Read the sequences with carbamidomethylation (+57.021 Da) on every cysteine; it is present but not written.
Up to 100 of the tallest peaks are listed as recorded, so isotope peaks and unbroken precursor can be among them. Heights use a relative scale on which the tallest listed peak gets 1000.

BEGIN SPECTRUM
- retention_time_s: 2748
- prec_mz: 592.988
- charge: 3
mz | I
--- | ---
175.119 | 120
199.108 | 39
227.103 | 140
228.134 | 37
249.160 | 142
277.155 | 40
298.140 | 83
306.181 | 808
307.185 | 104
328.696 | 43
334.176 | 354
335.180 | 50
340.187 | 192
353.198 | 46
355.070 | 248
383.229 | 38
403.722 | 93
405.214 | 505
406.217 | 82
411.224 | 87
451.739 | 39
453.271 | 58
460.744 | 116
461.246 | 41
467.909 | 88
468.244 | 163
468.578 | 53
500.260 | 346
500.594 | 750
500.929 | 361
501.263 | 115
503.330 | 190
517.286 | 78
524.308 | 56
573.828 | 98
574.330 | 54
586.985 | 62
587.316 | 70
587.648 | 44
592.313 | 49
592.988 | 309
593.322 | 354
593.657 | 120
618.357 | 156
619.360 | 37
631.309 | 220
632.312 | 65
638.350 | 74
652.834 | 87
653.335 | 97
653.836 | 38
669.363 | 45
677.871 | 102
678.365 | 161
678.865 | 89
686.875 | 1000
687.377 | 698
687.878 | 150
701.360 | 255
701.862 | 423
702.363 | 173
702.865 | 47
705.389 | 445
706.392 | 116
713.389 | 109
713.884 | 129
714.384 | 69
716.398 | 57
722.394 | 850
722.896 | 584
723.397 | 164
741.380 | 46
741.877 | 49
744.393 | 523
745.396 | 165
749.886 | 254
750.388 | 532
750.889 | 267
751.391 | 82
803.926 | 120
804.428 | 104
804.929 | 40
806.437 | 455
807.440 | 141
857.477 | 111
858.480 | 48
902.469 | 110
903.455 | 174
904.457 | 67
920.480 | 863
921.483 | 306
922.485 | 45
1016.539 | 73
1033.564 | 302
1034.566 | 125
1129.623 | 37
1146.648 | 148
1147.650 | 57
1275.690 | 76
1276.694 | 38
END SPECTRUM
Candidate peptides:
  K(+42.01)YAPELLNTSDSLKR | 60%
  (+42.01)-KYAPELLNTSDSLKR | 30%
These differ only in where the modification sits.
Protein: DNA replication licensing factor MCM6 (MCM6, P53091)
Position in protein: 191-205
Neutral mass: 1775.942 Da
Assignments under the best match:
- 175.119: y_1
- 503.330: y_4
- 618.357: y_5
- 705.389: y_6
- 353.198: y_6++
- 806.437: y_7
- 403.722: y_7++
- 920.480: y_8
- 460.744: y_8++
- 1033.564: y_9
- 517.286: y_9++
- 1146.648: y_10
- 573.828: y_10++
- 1275.690: y_11
- 638.350: y_11++
- 686.875: y_12++
- 722.394: y_13++
- 803.926: y_14++
- 334.176: b_2
- 405.214: b_3
- 631.309: b_5
- 744.393: b_6
- 857.477: b_7
- 902.469: y_8-H2O
- 903.455: y_8-NH3
- 451.739: y_8-H2O++
- 1016.539: y_9-NH3
- 1129.623: y_10-NH3
- 677.871: y_12-H2O++
- 678.365: y_12-NH3++
- 713.389: y_13-H2O++
- 713.884: y_13-NH3++
- 306.181: a_2
- 716.398: a_6
- 586.985: precursor-H2O+++
- 592.988: precursor+++
- 199.108: int. PE-CO
- 227.103: int. PE
- 228.134: int. LN
- 298.140: int. APE
- 340.187: int. PEL
- 411.224: int. APEL
- 453.271: int. PELL
- 307.185: a_2 isotope
- 335.180: b_2 isotope
- 406.217: b_3 isotope
- 461.246: y_8++ isotope
- 574.330: y_10++ isotope
- 587.316: precursor-H2O+++ isotope
- 587.648: precursor-H2O+++ 2nd isotope
- 593.322: precursor+++ isotope
- 593.657: precursor+++ 2nd isotope
- 619.360: y_5 isotope
- 632.312: b_5 isotope
- 678.865: y_12-NH3++ isotope
- 687.377: y_12++ isotope
- 687.878: y_12++ 2nd isotope
- 706.392: y_6 isotope
- 714.384: y_13-NH3++ isotope
- 722.896: y_13++ isotope
- 723.397: y_13++ 2nd isotope
- 745.396: b_6 isotope
- 804.428: y_14++ isotope
- 804.929: y_14++ 2nd isotope
- 807.440: y_7 isotope
- 858.480: b_7 isotope
- 904.457: y_8-NH3 isotope
- 921.483: y_8 isotope
- 922.485: y_8 2nd isotope
- 1034.566: y_9 isotope
- 1147.650: y_10 isotope
- 1276.694: y_11 isotope

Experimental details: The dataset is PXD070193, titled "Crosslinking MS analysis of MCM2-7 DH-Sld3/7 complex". Source organism: Saccharomyces cerevisiae. The proteins had been digested by trypsin. Instrument = Orbitrap Fusion Lumos.